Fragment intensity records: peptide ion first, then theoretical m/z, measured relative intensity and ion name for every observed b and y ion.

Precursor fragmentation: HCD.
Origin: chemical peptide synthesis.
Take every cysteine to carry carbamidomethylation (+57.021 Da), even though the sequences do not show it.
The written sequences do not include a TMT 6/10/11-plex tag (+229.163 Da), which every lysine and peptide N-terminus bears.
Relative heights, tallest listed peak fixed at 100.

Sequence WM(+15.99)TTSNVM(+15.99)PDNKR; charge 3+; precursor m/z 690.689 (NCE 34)
#1 mz[175.119]=17 = y1
#2 mz[266.692]=4 = y2++
#3 mz[323.714]=100 = y3++
#4 mz[381.227]=1 = y4++
#5 mz[416.250]=22 = b1
#6 mz[429.753]=24 = y5++
#7 mz[503.271]=5 = y6++
#8 mz[552.805]=3 = y7++
#9 mz[563.285]=4 = b2
#10 mz[609.827]=4 = y8++
#11 mz[646.420]=9 = y3
#12 mz[653.343]=9 = y9++
#13 mz[703.867]=15 = y10++
#14 mz[754.390]=4 = y11++
#15 mz[761.447]=2 = y4
#16 mz[765.380]=4 = b4
#17 mz[827.908]=2 = y12++
#18 mz[852.412]=2 = b5
#19 mz[858.500]=17 = y5
#20 mz[948.473]=3 = b12++
#21 mz[966.455]=9 = b6
#22 mz[1005.535]=2 = y6
#23 mz[1065.524]=3 = b7

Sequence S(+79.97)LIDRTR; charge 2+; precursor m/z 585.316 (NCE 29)
#1 mz[175.119]=28 = y1
#2 mz[276.167]=20 = y2
#3 mz[397.169]=15 = b1
#4 mz[432.268]=100 = y3
#5 mz[447.736]=3 = b5++
#6 mz[498.260]=5 = b6++
#7 mz[547.295]=6 = y4
#8 mz[623.337]=7 = b3
#9 mz[660.379]=5 = y5
#10 mz[738.364]=36 = b4
#11 mz[773.463]=9 = y6

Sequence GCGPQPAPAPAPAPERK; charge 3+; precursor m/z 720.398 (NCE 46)
#1 mz[266.692]=3 = y2++
#2 mz[287.192]=12 = b1
#3 mz[376.276]=19 = y1
#4 mz[379.740]=2 = y4++
#5 mz[447.222]=26 = b2
#6 mz[463.785]=8 = y6++
#7 mz[499.303]=3 = y7++
#8 mz[504.244]=100 = b3
#9 mz[532.377]=7 = y2
#10 mz[547.830]=11 = y8++
#11 mz[583.348]=3 = y9++
#12 mz[601.297]=4 = b4
#13 mz[631.875]=4 = y10++
#14 mz[715.919]=1 = y12++
#15 mz[729.355]=70 = b5
#16 mz[758.472]=6 = y4
#17 mz[826.408]=2 = b6
#18 mz[829.509]=2 = y5
#19 mz[897.445]=11 = b7
#20 mz[926.562]=12 = y6
#21 mz[997.599]=4 = y7
#22 mz[1065.535]=2 = b9
#23 mz[1094.652]=12 = y8
#24 mz[1165.689]=3 = y9
#25 mz[1262.742]=9 = y10
#26 mz[1333.779]=2 = y11
#27 mz[1430.832]=2 = y12

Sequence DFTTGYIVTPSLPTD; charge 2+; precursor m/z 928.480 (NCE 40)
#1 mz[134.045]=2 = y1
#2 mz[235.092]=29 = y2
#3 mz[332.145]=64 = y3
#4 mz[345.197]=20 = b1
#5 mz[445.229]=4 = y4
#6 mz[492.266]=15 = b2
#7 mz[593.313]=18 = b3
#8 mz[629.314]=2 = y6
#9 mz[694.361]=15 = b4
#10 mz[751.382]=63 = b5
#11 mz[914.446]=100 = b6
#12 mz[1027.530]=43 = b7
#13 mz[1126.598]=16 = b8
#14 mz[1227.646]=4 = b9

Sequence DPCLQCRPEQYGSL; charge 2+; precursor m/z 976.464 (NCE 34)
#1 mz[132.102]=1 = y1
#2 mz[219.134]=3 = y2
#3 mz[345.197]=100 = b1
#4 mz[442.250]=1 = b2
#5 mz[580.281]=6 = b7++
#6 mz[602.281]=6 = b3
#7 mz[693.329]=10 = b9++
#8 mz[715.365]=6 = b4
#9 mz[757.358]=6 = b10++
#10 mz[793.373]=3 = y7
#11 mz[804.369]=3 = y13++
#12 mz[838.890]=3 = b11++
#13 mz[843.423]=9 = b5
#14 mz[867.401]=3 = b12++
#15 mz[910.917]=3 = b13++
#16 mz[949.474]=2 = y8
#17 mz[1003.454]=3 = b6
#18 mz[1109.504]=4 = y9
#19 mz[1237.563]=4 = y10
#20 mz[1350.647]=3 = y11
#21 mz[1510.678]=2 = y12
#22 mz[1607.730]=37 = y13

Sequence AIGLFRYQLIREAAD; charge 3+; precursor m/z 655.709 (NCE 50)
#1 mz[134.045]=16 = y1
#2 mz[205.082]=12 = y2
#3 mz[301.207]=64 = b1
#4 mz[414.291]=33 = b2
#5 mz[444.287]=12 = b6++
#6 mz[471.313]=100 = b3
#7 mz[525.819]=6 = b7++
#8 mz[561.263]=7 = y5
#9 mz[584.397]=43 = b4
#10 mz[589.848]=29 = b8++
#11 mz[646.390]=10 = b9++
#12 mz[674.347]=6 = y6
#13 mz[691.365]=4 = y11++
#14 mz[702.932]=3 = b10++
#15 mz[731.465]=9 = b5
#16 mz[787.431]=7 = y7
#17 mz[915.489]=4 = y8
#18 mz[1078.553]=5 = y9

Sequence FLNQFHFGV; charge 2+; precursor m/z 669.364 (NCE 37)
#1 mz[118.086]=2 = y1
#2 mz[175.108]=4 = y2
#3 mz[322.176]=5 = y3
#4 mz[377.239]=18 = b1
#5 mz[459.235]=13 = y4
#6 mz[490.323]=19 = b2
#7 mz[508.779]=36 = b6++
#8 mz[582.314]=6 = b7++
#9 mz[604.366]=35 = b3
#10 mz[606.303]=1 = y5
#11 mz[610.824]=7 = b8++
#12 mz[732.424]=100 = b4
#13 mz[879.493]=90 = b5
#14 mz[1016.552]=4 = b6

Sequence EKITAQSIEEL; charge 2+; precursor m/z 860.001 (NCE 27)
#1 mz[132.102]=2 = y1
#2 mz[261.145]=1 = y2
#3 mz[359.213]=2 = b1
#4 mz[390.187]=3 = y3
#5 mz[501.323]=3 = b5++
#6 mz[565.353]=16 = b6++
#7 mz[590.303]=1 = y5
#8 mz[608.869]=29 = b7++
#9 mz[665.411]=43 = b8++
#10 mz[718.362]=2 = y6
#11 mz[729.932]=80 = b9++
#12 mz[794.453]=100 = b10++
#13 mz[829.555]=3 = b3
#14 mz[930.602]=2 = b4
#15 mz[1001.640]=3 = b5
#16 mz[1129.698]=4 = b6
#17 mz[1216.730]=2 = b7
#18 mz[1329.814]=3 = b8
#19 mz[1458.857]=1 = b9

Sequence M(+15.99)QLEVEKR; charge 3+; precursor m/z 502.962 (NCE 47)
#1 mz[175.119]=98 = y1
#2 mz[266.692]=100 = y2++
#3 mz[331.213]=5 = y3++
#4 mz[377.206]=9 = b1
#5 mz[380.748]=51 = y4++
#6 mz[445.269]=5 = y5++
#7 mz[501.811]=13 = y6++
#8 mz[505.264]=14 = b2
#9 mz[532.377]=9 = y2
#10 mz[565.840]=24 = y7++
#11 mz[661.419]=6 = y3
#12 mz[747.391]=3 = b4
#13 mz[760.488]=6 = y4
#14 mz[889.530]=8 = y5
#15 mz[1002.615]=5 = y6

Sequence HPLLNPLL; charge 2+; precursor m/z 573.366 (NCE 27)
#1 mz[132.102]=4 = y1
#2 mz[245.186]=3 = y2
#3 mz[342.239]=41 = y3
#4 mz[345.729]=6 = b4++
#5 mz[367.229]=13 = b1
#6 mz[402.750]=100 = b5++
#7 mz[451.276]=95 = b6++
#8 mz[456.282]=7 = y4
#9 mz[507.819]=21 = b7++
#10 mz[577.366]=7 = b3
#11 mz[690.450]=12 = b4
#12 mz[779.503]=2 = y7
#13 mz[804.493]=46 = b5

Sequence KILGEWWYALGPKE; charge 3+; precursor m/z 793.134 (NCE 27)
#1 mz[294.218]=2 = b1++
#2 mz[301.689]=5 = y3++
#3 mz[330.200]=5 = y4++
#4 mz[350.760]=1 = b2++
#5 mz[386.742]=4 = y5++
#6 mz[407.302]=3 = b3++
#7 mz[422.260]=2 = y6++
#8 mz[435.812]=2 = b4++
#9 mz[500.334]=12 = b5++
#10 mz[503.792]=3 = y7++
#11 mz[505.318]=1 = y2
#12 mz[587.428]=2 = b1
#13 mz[593.373]=29 = b6++
#14 mz[596.832]=2 = y8++
#15 mz[602.371]=39 = y3
#16 mz[659.393]=86 = y4
#17 mz[686.413]=48 = b7++
#18 mz[767.945]=63 = b8++
#19 mz[772.477]=32 = y5
#20 mz[803.463]=100 = b9++
#21 mz[813.596]=1 = b3
#22 mz[843.514]=30 = y6
#23 mz[860.005]=56 = b10++
#24 mz[888.516]=32 = b11++
#25 mz[999.660]=3 = b5
#26 mz[1006.577]=15 = y7
#27 mz[1185.740]=4 = b6
#28 mz[1192.656]=4 = y8
#29 mz[1371.819]=3 = b7

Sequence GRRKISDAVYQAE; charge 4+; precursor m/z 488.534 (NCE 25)
#1 mz[148.060]=29 = y1
#2 mz[219.098]=19 = y2
#3 mz[424.603]=5 = b7+++
#4 mz[481.305]=13 = b9+++
#5 mz[535.659]=43 = b10+++
#6 mz[578.346]=100 = b11+++
#7 mz[602.025]=52 = b12+++
#8 mz[721.454]=3 = b9++
#9 mz[802.985]=5 = b10++
#10 mz[867.015]=3 = b11++

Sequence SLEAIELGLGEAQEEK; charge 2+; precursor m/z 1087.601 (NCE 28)
#1 mz[317.202]=26 = b1
#2 mz[376.276]=73 = y1
#3 mz[430.286]=36 = b2
#4 mz[505.318]=46 = y2
#5 mz[559.329]=80 = b3
#6 mz[630.366]=75 = b4
#7 mz[634.361]=29 = y3
#8 mz[743.450]=99 = b5
#9 mz[762.419]=22 = y4
#10 mz[833.457]=45 = y5
#11 mz[872.493]=100 = b6
#12 mz[962.499]=16 = y6
#13 mz[985.577]=85 = b7
#14 mz[1019.521]=74 = y7
#15 mz[1042.598]=37 = b8
#16 mz[1132.605]=20 = y8
#17 mz[1155.682]=35 = b9
#18 mz[1189.626]=72 = y9
#19 mz[1212.704]=8 = b10
#20 mz[1302.710]=29 = y10
#21 mz[1341.746]=13 = b11
#22 mz[1412.783]=4 = b12
#23 mz[1431.753]=24 = y11
#24 mz[1540.842]=3 = b13
#25 mz[1544.837]=6 = y12
#26 mz[1615.874]=8 = y13
#27 mz[1669.885]=2 = b14

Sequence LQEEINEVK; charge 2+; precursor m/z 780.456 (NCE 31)
#1 mz[343.254]=72 = b1
#2 mz[376.276]=100 = y1
#3 mz[471.313]=43 = b2
#4 mz[475.344]=59 = y2
#5 mz[600.355]=43 = b3
#6 mz[604.387]=21 = y3
#7 mz[609.332]=5 = y8++
#8 mz[718.430]=55 = y4
#9 mz[729.398]=73 = b4
#10 mz[831.514]=40 = y5
#11 mz[842.482]=43 = b5
#12 mz[956.525]=31 = b6
#13 mz[960.556]=35 = y6
#14 mz[1085.568]=69 = b7
#15 mz[1089.599]=35 = y7
#16 mz[1184.636]=48 = b8
#17 mz[1217.657]=54 = y8